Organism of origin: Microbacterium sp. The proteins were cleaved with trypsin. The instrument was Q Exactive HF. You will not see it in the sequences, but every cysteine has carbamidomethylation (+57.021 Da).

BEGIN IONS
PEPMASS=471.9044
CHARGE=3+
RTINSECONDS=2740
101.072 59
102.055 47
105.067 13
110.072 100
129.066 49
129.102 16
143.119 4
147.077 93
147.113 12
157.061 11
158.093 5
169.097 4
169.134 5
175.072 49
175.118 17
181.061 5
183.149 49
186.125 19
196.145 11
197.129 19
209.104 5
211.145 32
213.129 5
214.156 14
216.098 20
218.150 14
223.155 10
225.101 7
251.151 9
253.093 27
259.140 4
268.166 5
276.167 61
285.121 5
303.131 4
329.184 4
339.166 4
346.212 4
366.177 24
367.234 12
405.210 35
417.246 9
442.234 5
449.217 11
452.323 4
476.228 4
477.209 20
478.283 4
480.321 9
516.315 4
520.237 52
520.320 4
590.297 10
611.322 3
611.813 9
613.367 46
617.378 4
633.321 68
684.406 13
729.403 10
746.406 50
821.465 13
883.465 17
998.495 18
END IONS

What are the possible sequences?
SSQIDHLLDETR, very high, 99%

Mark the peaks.
101.072 → imm Q
102.055 → imm E
110.072 → imm H
147.077 → a2
157.061 → b2-H2O
158.093 → y1-NH3
175.072 → b2
175.118 → y1
216.098 → int. SQ
223.155 → int. HL-CO
251.151 → int. HL
253.093 → int. DH
259.140 → y2-NH3
276.167 → y2
285.121 → b3-H2O
303.131 → b3
329.184 → int. SQI
366.177 → int. IDH
405.210 → y3
442.234 → y7(2+)
520.237 → y4
611.322 → y10-H2O(2+)
611.813 → y10-NH3(2+)
633.321 → y5
746.406 → y6
883.465 → y7
998.495 → y8
Likely also present: LPLVGIHAPVAQAK, charge 3, m/z 471.96; its peaks: y1 147.113, b2 211.145, y2 218.150, y3 346.212, y4 417.246, b5 480.321, y5 516.315, y6 613.367, y7 684.406, y8 821.465